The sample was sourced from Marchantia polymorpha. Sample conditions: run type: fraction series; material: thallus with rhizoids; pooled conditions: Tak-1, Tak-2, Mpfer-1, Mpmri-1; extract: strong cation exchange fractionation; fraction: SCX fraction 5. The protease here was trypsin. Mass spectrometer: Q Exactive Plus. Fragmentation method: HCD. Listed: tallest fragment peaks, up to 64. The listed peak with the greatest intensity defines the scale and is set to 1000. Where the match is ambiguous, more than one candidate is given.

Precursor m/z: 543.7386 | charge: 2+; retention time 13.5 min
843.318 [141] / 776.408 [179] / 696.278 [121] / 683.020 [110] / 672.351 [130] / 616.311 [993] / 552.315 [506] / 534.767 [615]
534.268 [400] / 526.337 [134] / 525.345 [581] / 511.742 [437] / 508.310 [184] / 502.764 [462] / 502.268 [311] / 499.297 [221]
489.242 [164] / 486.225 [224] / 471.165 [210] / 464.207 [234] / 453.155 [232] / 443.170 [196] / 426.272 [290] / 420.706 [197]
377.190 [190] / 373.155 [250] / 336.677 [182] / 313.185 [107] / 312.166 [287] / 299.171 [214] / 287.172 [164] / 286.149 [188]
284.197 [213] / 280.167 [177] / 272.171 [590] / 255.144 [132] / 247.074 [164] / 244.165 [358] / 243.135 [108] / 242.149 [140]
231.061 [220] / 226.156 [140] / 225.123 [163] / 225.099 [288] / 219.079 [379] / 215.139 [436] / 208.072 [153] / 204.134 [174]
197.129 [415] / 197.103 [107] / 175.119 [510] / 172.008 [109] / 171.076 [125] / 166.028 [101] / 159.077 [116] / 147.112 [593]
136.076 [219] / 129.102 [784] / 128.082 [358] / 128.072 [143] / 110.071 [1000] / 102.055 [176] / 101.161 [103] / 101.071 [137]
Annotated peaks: 147.112 (y(1) +K), 244.165 (y(2) +P), 616.311 (y(5) +PQM[Oxidation]), 377.190 (y(6)(2+) +H), 420.706 (y(7)(2+) +S), 486.225 (y(8)(2+) +M), 247.074 (b(2) +DM), 471.165 (b(4) +SH), 696.278 (b(6) +PQ), 843.318 (b(7) +M[Oxidation]), 129.102 (y(1)-H2O), 226.156 (y(2)-H2O), 552.315 (y(5)-CH4SO), 776.408 (y(7)-CH4SO), 453.155 (b(4)-H2O), 219.079 (a(2)), 443.170 (a(4)), 511.742 (prec-CH4SO(2+)), 373.155 (internal PQM[Oxidation]), 101.071 (Imm-Q), 110.071 (Imm-H)
Interpretation: DMSHPQM[Oxidation]PK
Chance of being right: 99%
Other contenders: -
PTMs: oxidation on M7
Error: -0.7 ppm
Intensity explained: 42%
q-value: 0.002
Protein match: T-complex protein 1 subunit epsilon (AXG93_392s1240, A0A176WSJ9)
Position in protein: 229-237
Organism: Marchantia polymorpha
Order not shown by the fragments: P5-Q6